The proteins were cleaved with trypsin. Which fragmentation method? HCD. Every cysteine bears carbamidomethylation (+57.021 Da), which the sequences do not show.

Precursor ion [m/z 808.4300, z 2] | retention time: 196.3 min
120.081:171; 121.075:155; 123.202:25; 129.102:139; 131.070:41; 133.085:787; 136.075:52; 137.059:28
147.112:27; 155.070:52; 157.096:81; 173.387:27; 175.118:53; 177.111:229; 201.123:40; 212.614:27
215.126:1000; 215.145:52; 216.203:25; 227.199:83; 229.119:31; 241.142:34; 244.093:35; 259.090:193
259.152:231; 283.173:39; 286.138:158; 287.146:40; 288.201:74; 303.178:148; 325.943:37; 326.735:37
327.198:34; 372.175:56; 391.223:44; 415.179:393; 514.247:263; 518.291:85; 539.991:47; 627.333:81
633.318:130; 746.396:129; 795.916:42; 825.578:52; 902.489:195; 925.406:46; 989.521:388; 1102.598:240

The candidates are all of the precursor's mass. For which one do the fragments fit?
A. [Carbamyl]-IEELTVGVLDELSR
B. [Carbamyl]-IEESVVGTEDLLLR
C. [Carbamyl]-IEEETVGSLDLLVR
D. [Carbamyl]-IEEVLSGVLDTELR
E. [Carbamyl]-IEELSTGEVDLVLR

Chosen: D ([Carbamyl]-IEEVLSGVLDTELR).

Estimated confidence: near certain, 99%
What each peak is:
  129.102 a1
  157.096 b1
  175.118 y1
  286.138 b2
  288.201 y2
  415.179 b3
  514.247 b4
  518.291 y4
  627.333 b5
  633.318 y5
  746.396 y6
  902.489 y8
  989.521 y9
  1102.598 y10